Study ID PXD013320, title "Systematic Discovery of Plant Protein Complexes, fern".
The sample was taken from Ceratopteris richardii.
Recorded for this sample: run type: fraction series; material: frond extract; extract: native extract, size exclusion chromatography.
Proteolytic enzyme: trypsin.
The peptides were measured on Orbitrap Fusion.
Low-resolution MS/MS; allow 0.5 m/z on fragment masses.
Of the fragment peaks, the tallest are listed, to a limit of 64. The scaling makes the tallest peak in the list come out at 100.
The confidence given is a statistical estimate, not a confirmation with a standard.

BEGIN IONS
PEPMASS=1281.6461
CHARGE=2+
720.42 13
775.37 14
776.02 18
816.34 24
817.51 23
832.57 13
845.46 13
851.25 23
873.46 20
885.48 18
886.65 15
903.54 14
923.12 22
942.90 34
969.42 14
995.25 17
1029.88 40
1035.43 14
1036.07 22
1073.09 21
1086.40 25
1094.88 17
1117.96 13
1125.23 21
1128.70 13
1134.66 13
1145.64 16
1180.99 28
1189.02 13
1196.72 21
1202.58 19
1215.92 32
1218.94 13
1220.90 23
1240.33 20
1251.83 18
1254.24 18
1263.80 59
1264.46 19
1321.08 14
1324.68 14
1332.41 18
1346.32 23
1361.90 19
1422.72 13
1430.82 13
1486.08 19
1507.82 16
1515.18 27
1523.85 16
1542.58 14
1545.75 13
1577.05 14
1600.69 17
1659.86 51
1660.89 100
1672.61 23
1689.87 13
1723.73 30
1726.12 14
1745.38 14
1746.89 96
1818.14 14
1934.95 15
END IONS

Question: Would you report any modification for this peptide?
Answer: None.

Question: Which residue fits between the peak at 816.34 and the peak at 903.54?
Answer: Here the gap is 87.20, a match for serine (S) with its residue mass of 87.03.

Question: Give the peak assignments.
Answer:
816.34 b7
873.46 y8
885.48 b8-H2O
903.54 b8
1029.88 y19²⁺
1134.66 y10
1202.58 b11
1215.92 y22-H2O²⁺
1263.80 y11
1542.58 b14
1545.75 y14-NH3
1659.86 y15
1689.87 b15
1746.89 y16

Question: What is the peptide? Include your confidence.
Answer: NEFLIQASPSDPENFPFVVLGNK, firm

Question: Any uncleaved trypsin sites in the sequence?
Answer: None.

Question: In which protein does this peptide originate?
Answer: Ras-related protein Rab7 (KP509_37G036700, A0A8T2Q894), residues 104 to 126.

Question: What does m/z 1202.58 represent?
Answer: m/z 1202.58 is identified as b11, representing the first 11 residues (NEFLIQASPSD), charge 1+.

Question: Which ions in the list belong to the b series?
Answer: b7, b8, b11, b14 and b15.